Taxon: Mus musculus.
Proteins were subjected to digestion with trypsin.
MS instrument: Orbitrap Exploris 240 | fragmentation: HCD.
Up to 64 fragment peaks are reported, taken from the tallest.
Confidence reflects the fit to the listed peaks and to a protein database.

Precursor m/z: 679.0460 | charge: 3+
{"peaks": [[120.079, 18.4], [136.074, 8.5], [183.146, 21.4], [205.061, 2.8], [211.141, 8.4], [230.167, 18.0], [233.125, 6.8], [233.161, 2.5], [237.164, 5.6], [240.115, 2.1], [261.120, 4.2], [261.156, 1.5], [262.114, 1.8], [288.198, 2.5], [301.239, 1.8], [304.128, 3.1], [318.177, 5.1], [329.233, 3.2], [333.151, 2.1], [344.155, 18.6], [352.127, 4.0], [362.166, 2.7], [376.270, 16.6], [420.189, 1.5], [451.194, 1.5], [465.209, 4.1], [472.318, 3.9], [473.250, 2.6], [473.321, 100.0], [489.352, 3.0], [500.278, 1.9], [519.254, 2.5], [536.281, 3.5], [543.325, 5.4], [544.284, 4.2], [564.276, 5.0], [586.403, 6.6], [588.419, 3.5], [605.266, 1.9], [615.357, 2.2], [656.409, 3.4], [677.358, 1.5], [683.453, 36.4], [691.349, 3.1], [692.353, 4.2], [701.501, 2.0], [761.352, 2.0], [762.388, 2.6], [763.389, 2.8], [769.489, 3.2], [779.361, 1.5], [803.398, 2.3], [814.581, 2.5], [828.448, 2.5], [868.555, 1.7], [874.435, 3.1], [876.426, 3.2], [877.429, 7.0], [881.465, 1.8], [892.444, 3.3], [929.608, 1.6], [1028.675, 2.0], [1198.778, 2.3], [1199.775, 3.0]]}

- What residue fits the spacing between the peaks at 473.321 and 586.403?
  The spacing comes out at 113.082. That corresponds to leucine or isoleucine (L/I), residue mass 113.084.

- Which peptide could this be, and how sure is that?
  LFGM[Oxidation]VLGSAPYTVPLPK[TMT6plex] - 99%

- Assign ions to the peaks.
  y1 = 376.270, y2 = 473.321, y2++ = 237.164, y3 = 586.403, y4 = 683.453, b2 = 261.156, b3 = 318.177, b4 = 465.209, b5 = 564.276, b6 = 677.358, b9 = 892.444, b5-CH4SO = 500.278, b8-H2O = 803.398, b9-CH4SO = 828.448, b9-H2O = 874.435, a2 = 233.161, a5 = 536.281, int. PL-CO = 183.146, int. GM[Oxidation] = 205.061, int. PL = 211.141, int. PY-CO = 233.125, int. PY = 261.120, int. GM[Oxidation]V = 304.128, int. PYT-H2O = 344.155, int. FGM[Oxidation] = 352.127, int. PYT = 362.166, int. FGM[Oxidation]V = 451.194, imm F = 120.079, imm Y = 136.074, tag ion = 230.167

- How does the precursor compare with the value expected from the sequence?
  theoretical_mz=679.0548; error=-13.0 ppm.

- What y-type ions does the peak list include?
  y1, y2, y3 and y4.

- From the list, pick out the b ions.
  b2, b3, b4, b5, b6 and b9.

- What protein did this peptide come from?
  MICOS complex subunit Mic60 (Immt, Q8CAQ8), residues 85 to 101.